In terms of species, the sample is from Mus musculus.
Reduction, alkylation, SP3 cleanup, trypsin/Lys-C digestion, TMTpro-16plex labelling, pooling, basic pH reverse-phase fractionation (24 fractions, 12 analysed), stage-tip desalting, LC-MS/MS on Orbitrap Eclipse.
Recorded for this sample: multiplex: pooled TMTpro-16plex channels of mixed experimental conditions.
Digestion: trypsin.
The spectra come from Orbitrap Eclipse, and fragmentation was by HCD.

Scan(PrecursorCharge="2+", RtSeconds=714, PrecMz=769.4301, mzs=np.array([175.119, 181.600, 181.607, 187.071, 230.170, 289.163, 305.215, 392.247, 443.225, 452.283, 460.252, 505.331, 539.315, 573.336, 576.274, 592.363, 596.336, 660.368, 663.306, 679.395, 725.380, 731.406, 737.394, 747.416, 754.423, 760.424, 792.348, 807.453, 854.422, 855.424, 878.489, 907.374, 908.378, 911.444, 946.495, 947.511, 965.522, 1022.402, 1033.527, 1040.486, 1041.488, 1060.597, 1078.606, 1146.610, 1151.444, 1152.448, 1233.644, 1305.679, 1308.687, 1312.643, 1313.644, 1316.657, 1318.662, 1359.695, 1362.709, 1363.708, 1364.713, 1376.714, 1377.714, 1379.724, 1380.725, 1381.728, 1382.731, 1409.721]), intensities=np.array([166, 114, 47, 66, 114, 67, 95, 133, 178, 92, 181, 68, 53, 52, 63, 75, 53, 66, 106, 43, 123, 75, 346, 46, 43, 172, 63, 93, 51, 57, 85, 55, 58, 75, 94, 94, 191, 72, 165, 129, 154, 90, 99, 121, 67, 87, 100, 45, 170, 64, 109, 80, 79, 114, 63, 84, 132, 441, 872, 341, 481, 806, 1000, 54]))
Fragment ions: 175.119 (y(1) +R), 460.252 (y(4) +PTS), 573.336 (y(5) +L), 660.368 (y(6) +S), 731.406 (y(7) +A), 946.495 (y(9) +SQ), 1033.527 (y(10) +S), 1146.610 (y(11) +L), 392.247 (b(1) +(tmtpro)-S), 505.331 (b(2) +L), 592.363 (b(3) +S), 679.395 (b(4) +S), 807.453 (b(5) +Q), 878.489 (b(6) +A), 965.522 (b(7) +S), 1078.606 (b(8) +L), 443.225 (y(4)-NH3), 947.511 (b(7)-H2O), 1060.597 (b(8)-H2O), 760.424 (p-H2O²⁺), 305.215 (cleaved tag)
Sequence: (tmtpro)-SLSSQASLPTSR
Match confidence: confident
Modified residues: a TMTpro tag on the N-terminus | Theoretical neutral mass: 1536.8432 Da | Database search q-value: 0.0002 | From protein: PDZ and LIM domain protein 2 (Pdlim2, Q8R1G6) | Protein positions: 261-272 | Species: Mus musculus | Observed mass: 1536.846 Da | Peptide ends: one end was not made by the enzyme | Order not shown by the fragments: P9-S11